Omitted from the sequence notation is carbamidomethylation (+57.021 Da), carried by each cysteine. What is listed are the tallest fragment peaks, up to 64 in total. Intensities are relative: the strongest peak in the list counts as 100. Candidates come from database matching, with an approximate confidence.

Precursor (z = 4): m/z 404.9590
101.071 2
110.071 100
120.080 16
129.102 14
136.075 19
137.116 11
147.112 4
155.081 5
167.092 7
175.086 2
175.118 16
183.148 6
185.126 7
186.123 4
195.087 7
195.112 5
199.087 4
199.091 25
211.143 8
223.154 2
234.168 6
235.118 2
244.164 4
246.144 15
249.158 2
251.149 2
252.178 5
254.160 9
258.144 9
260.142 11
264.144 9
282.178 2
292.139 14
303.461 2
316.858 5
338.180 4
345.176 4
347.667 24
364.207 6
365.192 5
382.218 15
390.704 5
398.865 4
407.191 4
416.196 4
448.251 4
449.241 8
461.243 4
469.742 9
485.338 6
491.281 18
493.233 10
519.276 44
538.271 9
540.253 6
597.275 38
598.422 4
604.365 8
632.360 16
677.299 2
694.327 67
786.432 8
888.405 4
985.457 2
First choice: (ac)-AEYLLPGHFCLVR - 40%
Identified fragments: immonium H = 110.071, immonium F = 120.080, immonium Y = 136.075, y1 = 175.118, PGH internal = 292.139

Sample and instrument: Organism: Homo sapiens. The experiment used HCD for fragmentation.